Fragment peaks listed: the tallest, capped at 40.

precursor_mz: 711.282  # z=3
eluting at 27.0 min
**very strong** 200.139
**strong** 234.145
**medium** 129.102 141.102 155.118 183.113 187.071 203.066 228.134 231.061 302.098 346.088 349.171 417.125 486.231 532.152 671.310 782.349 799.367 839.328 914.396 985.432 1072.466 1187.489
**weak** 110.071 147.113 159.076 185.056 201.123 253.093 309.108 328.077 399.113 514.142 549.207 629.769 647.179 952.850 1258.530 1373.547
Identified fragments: y1+ +K 147.113, y2+ +S 234.145, y3+ +N(deam) 349.171, y4+ +H 486.231, y6+ +GQ 671.310, y7+ +Q 799.367, y8+ +D 914.396, y9+ +A 985.432, y10+ +S 1072.466, y11+ +D 1187.489, y12+ +A 1258.530, y12++ 629.769, y13+ +D 1373.547, y18++ 952.850, b2+ +NI 228.134, y1-H2O+ 129.102, y7-NH3+ 782.349, a2+ 200.139, int(SA) 159.076, int(DS-H2O) 185.056, int(DA) 187.071, int(DS) 203.066, int(DD) 231.061, int(HN(deam)) 253.093, int(DDA) 302.098, int(DDD) 346.088, int(DDDA) 417.125, immonium H 110.071
Top candidate: NIDDDADDADSADQGQHN(deam)SK
P(correct): 0.99
Lower-ranked matches: nothing close
PTMs: deamidation on N18
Chemical formula: C81H122N26O42
Explained intensity: 80%
Backbone bonds with an ion: 13 of 19
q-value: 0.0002
From protein: Chromosomal protein D1 (D1, P22058)
Residues: 289-308
Observed mass: 2130.824 Da

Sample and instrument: Derived from Drosophila melanogaster. The proteins underwent trypsin digestion. Fragmentation: HCD; instrument: Q Exactive.